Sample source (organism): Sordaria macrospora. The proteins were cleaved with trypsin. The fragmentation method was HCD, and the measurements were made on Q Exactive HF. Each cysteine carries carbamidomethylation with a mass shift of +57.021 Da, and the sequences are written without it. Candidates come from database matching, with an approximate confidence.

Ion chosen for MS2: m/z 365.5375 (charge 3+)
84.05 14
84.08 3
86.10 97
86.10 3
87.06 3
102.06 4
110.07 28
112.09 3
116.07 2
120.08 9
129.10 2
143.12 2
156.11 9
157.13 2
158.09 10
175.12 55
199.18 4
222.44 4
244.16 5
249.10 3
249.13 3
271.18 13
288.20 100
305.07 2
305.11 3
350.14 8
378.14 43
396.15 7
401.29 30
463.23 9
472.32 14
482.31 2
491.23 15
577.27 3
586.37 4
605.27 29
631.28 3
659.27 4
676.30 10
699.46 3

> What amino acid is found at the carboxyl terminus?
R, that is, arginine.

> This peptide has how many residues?
9 residues in total.

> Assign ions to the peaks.
175.12 y1 | 288.20 y2 | 401.29 y3 | 472.32 y4 | 586.37 y5 | 396.15 b3 | 158.09 y1-NH3 | 271.18 y2-NH3 | 378.14 b3-H2O | 491.23 b4-H2O | 605.27 b5-H2O | 676.30 b6-H2O | 102.06 a1 | 84.05 immonium E-H2O | 86.10 immonium L/I | 87.06 immonium N | 110.07 immonium H | 112.09 immonium R-NH3

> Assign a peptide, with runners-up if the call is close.
1) EEHINALIR	99%